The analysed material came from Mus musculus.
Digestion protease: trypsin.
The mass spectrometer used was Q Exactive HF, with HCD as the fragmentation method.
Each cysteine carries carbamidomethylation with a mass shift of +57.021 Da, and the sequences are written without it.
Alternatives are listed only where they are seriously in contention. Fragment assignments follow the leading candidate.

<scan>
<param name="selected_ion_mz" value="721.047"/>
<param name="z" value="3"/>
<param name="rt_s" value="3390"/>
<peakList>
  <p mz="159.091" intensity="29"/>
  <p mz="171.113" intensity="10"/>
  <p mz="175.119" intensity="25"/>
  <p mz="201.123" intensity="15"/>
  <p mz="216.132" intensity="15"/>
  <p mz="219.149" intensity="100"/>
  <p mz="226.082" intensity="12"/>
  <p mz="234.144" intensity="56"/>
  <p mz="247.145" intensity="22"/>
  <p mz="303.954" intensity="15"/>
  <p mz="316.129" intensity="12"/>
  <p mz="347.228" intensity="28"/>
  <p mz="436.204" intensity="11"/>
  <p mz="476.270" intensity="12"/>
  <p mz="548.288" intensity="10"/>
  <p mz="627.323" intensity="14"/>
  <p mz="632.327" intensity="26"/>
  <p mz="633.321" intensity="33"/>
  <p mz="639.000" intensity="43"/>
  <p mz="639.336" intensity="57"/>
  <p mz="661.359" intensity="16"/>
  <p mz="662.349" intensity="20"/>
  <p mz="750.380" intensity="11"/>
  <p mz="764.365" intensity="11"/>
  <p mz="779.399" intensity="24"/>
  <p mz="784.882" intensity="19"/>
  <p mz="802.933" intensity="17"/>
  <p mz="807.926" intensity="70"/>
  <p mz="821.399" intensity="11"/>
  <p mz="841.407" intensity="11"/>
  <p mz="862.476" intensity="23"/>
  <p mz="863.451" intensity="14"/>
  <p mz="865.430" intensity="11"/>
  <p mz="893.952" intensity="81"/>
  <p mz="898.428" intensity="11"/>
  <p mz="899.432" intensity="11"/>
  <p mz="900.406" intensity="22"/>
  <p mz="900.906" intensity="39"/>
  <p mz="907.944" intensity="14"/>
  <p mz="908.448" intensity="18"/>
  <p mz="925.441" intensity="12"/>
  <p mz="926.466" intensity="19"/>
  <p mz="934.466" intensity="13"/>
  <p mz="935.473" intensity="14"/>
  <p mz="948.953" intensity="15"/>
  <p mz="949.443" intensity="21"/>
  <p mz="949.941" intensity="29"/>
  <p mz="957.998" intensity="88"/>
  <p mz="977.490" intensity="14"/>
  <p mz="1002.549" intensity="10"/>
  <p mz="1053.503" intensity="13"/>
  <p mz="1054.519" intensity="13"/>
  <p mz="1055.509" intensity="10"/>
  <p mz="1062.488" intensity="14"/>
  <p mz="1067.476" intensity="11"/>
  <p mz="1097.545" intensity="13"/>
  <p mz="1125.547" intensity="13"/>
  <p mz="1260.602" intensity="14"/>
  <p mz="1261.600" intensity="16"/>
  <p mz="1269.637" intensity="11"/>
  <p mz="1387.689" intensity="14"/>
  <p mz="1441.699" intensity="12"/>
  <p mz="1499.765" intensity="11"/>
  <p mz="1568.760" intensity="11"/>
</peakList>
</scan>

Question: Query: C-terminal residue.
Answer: K, that is, lysine.

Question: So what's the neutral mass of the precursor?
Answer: That works out to 2160.119 Da: (m/z − 1.00728) × 3.

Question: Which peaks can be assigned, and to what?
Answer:
  234.144 y2+
  347.228 y3+
  476.270 y4+
  662.349 y5+
  862.476 y7+
  977.490 y8+
  1387.689 y12+
  807.926 y14++
  865.430 y15++
  893.952 y16++
  957.998 y17++
  639.000 y17+++
  247.145 b2+
  1499.765 b14+
  907.944 b16++
  216.132 y2-H2O+
  1054.519 b10-NH3+
  899.432 b16-NH3++
  219.149 a2+
  201.123 internal SL
  316.129 internal WE
  159.091 imm W
  639.336 y17+++ M+1
  908.448 b16++ M+1

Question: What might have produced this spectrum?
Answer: FVKGDARPAEIDSLWEISK - 0.99